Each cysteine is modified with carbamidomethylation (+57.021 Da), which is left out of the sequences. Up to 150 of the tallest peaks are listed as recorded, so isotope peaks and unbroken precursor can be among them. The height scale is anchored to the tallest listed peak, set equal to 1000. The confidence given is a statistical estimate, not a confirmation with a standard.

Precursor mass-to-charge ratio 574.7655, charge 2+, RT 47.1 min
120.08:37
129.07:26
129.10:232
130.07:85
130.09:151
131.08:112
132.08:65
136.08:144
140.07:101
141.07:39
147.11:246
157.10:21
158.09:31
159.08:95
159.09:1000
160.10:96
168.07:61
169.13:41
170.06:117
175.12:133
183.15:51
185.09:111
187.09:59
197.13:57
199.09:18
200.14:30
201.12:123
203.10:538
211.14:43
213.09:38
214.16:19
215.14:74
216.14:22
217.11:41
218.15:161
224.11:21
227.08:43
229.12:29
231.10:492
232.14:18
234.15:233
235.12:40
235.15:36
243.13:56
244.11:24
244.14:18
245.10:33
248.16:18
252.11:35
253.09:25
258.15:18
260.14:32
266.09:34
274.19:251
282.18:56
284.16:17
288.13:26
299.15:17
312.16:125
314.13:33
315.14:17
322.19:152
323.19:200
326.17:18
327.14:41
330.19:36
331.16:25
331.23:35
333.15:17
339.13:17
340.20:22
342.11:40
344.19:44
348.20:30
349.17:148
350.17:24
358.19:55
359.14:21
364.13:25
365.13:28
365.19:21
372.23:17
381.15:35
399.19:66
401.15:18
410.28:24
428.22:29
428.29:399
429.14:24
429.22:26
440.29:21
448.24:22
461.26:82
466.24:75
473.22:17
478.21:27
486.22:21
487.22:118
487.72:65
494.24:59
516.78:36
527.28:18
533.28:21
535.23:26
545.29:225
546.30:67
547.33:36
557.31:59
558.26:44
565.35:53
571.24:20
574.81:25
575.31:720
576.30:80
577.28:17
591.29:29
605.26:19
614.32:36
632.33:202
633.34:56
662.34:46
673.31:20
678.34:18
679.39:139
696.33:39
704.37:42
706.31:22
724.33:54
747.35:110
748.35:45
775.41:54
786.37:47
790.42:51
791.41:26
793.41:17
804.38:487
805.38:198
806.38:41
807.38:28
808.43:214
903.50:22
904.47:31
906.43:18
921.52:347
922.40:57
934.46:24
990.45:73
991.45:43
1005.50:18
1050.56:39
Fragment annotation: 147.11 y1 +K, 234.15 y2 +S, 349.17 y3 +D, 545.29 y5 +PV, 632.33 y6 +S, 747.35 y7 +D, 804.38 y8 +G, 990.45 y9 +W, 159.08 b2 +GT, 129.10 y1-H2O, 130.09 y1-NH3, 216.14 y2-H2O, 331.16 y3-H2O, 527.28 y5-H2O, 614.32 y6-H2O, 786.37 y8-H2O, 487.22 y9-NH3++, 141.07 b2-H2O, 327.14 b3-H2O, 131.08 a2, 284.16 int SPV, 312.16 int PVD, 399.19 int DSPV, 159.09 immonium W, 160.10 immonium W 13C, 235.15 y2 13C, 350.17 y3 13C, 487.72 y9-NH3++ 13C, 546.30 y5 13C, 748.35 y7 13C, 805.38 y8 13C, 806.38 y8 13C2, 807.38 y8 13C3, 991.45 y9 13C
Proposed peptide: GTWGDSPVDSK
Conf.: secure, 99%
Chemical formula: C49H73N13O19
Error: +1.6 ppm
Explained intensity: 37%
Bonds covered: 8 of 10
Specificity: one end was not made by the enzyme
Stretches of unproven order: G1-T2, P7-V8

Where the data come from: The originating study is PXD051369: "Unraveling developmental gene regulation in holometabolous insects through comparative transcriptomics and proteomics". Species sampled: Bombyx mori. The protease used was trypsin. Measured on Orbitrap Exploris 480 (HCD).